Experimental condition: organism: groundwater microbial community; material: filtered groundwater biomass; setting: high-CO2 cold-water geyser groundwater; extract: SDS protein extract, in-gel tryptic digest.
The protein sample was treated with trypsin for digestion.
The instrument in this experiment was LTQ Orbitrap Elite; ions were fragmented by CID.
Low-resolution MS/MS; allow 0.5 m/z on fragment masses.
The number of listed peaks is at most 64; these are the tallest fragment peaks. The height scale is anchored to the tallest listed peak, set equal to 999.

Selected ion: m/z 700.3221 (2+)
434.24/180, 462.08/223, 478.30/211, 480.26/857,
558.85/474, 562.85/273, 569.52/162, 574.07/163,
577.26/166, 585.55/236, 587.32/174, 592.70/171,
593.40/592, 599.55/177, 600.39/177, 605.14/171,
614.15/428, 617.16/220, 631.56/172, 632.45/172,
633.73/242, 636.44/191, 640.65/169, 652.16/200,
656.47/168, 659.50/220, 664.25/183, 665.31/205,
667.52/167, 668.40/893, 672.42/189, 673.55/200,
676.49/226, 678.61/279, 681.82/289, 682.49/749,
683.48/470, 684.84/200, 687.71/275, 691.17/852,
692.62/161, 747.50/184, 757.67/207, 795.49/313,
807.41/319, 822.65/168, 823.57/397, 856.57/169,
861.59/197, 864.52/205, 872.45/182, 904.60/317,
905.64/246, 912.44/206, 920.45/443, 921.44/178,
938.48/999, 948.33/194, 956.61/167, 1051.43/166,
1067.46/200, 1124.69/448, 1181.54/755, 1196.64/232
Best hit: M(+15.99)AGWDMVIFEGK (99%)
Chemical formula: C63H94N14O18S2 | Error: -1.1 ppm | Backbone bonds with an ion: 8 of 11 | Measured neutral mass: 1398.630 Da | Order not shown by the fragments: M1-A2, M6-V7, G11-K12
Assigned peaks: [(434.24, "a_4"), (480.26, "y_4"), (562.85, "y_9^2+"), (577.26, "b_5"), (593.40, "y_5"), (691.17, "precursor-H2O^2+"), (807.41, "b_7"), (823.57, "y_7"), (920.45, "b_8"), (921.44, "b_8 isotope"), (938.48, "y_8"), (1067.46, "b_9"), (1124.69, "y_9"), (1181.54, "y_10"), (1196.64, "b_10")]